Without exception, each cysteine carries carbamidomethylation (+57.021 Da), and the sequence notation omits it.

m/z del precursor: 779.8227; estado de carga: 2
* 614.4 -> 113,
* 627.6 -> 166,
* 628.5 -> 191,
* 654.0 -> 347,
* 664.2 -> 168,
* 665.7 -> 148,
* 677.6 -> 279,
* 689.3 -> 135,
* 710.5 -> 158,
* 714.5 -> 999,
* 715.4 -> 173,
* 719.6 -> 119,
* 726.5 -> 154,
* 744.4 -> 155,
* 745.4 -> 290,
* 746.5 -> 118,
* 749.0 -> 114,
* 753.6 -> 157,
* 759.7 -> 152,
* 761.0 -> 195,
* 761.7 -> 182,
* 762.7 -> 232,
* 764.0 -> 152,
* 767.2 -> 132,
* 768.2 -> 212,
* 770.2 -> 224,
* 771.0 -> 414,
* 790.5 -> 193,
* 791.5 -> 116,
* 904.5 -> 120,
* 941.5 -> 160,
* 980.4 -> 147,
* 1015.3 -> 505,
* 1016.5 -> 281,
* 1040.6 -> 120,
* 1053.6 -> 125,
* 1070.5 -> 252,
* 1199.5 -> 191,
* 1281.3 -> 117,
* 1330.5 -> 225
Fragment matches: {"y11²⁺": 714.5, "prec-H2O²⁺": 771.0, "y8": 1070.5, "y10": 1330.5, "y9": 1199.5, "y7": 941.5, "y10²⁺": 665.7, "b10": 1281.3}
Putative peptide: MPMEENYWEAMK
Probability: 0.99
PTMs: none
Monoisotopic mass: 1557.6302 Da
Explained intensity: 30%
Bond coverage: 6 of 11
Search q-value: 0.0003
Protein match: Cytosol aminopeptidase domain-containing protein (KP509_25G052500, A0A8T2RS95)
Position in protein: 443-454
Organism: Ceratopteris richardii
Precursor neutral mass: 1557.631 Da

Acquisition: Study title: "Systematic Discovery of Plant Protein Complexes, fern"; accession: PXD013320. Source species: Ceratopteris richardii. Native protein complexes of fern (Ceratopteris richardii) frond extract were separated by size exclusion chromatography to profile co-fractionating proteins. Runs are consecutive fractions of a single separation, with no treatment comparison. Peptides were produced with trypsin as the protease. Instrument of acquisition: Orbitrap Fusion. Fragment masses are of low resolution, good to about 0.5 m/z.